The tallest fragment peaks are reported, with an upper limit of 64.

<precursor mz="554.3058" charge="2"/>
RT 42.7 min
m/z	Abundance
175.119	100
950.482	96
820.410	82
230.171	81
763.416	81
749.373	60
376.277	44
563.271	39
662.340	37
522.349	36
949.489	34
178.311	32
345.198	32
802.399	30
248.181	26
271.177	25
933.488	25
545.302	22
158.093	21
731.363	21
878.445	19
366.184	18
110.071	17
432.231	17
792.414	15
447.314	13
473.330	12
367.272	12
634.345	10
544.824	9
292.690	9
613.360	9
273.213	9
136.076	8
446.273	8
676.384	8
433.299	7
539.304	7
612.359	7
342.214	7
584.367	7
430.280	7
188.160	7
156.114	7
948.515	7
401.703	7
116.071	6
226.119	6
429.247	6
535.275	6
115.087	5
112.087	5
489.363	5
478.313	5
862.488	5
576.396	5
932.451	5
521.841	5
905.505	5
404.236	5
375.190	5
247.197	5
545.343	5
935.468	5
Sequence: (tmt)-DSMVSALR [confident]
PTMs: a TMT 6/10/11-plex tag on the N-terminus
Mass error: +1.2 ppm
Backbone bonds with an ion: 7 of 7
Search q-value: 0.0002
Marked peaks: {"y1": 175.12, "y4": 446.27, "y5": 545.34, "y6": 676.38, "y7": 763.42, "b1": 345.20, "b2": 432.23, "b3": 563.27, "b4": 662.34, "b5": 749.37, "b6": 820.41, "b7": 933.49, "y1-NH3": 158.09, "y2-NH3": 271.18, "y3-NH3": 342.21, "y4-NH3": 429.25, "b5-H2O": 731.36, "b6-H2O": 802.40, "a2": 404.24, "a3": 535.28, "a4": 634.35, "a6": 792.41, "a7": 905.51, "parent-H2O^2": 545.30, "imm(R-NH3)": 112.09, "whole tag": 230.17}

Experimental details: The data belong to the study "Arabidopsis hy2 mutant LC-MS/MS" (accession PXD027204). organism=Arabidopsis thaliana. Conditions of this sample: strain: Col-4; material: seedlings; genotype: wild type; medium: half-strength Murashige and Skoog, 1% sucrose, agar; fraction: 5. Peptides were generated by digestion with trypsin. Peptides were fragmented with HCD and the spectra were recorded on Orbitrap Fusion Lumos.